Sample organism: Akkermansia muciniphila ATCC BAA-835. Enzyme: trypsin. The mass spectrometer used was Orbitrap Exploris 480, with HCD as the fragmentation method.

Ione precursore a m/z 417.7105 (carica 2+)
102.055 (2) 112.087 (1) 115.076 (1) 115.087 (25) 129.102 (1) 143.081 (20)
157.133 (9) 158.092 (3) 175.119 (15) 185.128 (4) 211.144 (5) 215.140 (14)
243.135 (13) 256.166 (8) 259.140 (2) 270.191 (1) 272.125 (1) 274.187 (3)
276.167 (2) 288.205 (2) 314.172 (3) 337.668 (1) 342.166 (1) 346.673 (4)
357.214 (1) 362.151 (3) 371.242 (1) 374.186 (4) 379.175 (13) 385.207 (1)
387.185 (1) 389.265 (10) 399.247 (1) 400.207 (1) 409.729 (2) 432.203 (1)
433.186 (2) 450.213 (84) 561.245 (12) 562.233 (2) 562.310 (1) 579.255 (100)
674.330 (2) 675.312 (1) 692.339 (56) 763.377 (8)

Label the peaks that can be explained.
y5 at 579.255; y4 at 450.213; y6 at 692.339; a2 at 115.087; b2 at 143.081; y1 at 175.119; LE-28 internal at 215.140; y3 at 379.175; LE internal at 243.135; y5-18 at 561.245; AL-28 internal at 157.133; y7 at 763.377; b3 at 256.166; AL internal at 185.128; y6^2+ at 346.673; y1-17 at 158.092; y3-17 at 362.151; ALE internal at 314.172; y2-17 at 259.140; y2 at 276.167; y4-17 at 433.186; y5-17 at 562.233; Imm-E at 102.055; y6-18 at 674.330; Imm-R-17 at 112.087; y6-17 at 675.312; a4 at 357.214; y4-18 at 432.203; y6-18^2+ at 337.668; b4 at 385.207

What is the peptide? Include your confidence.
AALEACTR
Est. probability: 99%

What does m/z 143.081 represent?
The peak at m/z 143.081 is b2: the first 2 residues (AA), charge 1+.